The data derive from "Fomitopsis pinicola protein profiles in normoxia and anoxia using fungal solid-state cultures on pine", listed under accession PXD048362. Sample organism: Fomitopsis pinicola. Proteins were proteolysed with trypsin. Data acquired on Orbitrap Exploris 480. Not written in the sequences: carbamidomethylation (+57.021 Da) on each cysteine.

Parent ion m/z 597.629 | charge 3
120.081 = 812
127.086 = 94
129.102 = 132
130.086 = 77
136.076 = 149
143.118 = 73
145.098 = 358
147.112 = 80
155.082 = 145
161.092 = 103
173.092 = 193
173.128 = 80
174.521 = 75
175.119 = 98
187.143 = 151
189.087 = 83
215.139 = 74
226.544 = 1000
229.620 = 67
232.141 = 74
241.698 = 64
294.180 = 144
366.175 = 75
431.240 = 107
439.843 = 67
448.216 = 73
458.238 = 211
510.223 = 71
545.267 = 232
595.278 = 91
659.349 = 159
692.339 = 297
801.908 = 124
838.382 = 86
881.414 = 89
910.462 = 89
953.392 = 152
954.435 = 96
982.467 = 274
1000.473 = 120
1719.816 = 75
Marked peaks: y1 +R at 175.119 | y2 +G at 232.141 | y4 +PE at 458.238 | y4(2+) at 229.620 | y5 +S at 545.267 | y6 +F at 692.339 | y13(2+) at 801.908 | b2 +TS at 189.087 | b8 at 1000.473 | b7-H2O at 881.414 | b8-H2O at 982.467 | a2 at 161.092 | internal LT-CO at 187.143 | internal LT at 215.139 | imm. F at 120.081 | imm. Y at 136.076
Possible identities:
#1 TSYDRYLTVFSPEGR [0.99]
Modified residues: none
Chemical formula: C80H119N21O26
Share of listed intensity explained: 45%
Backbone bonds with an ion: 7 of 14
Precursor neutral mass: 1789.865 Da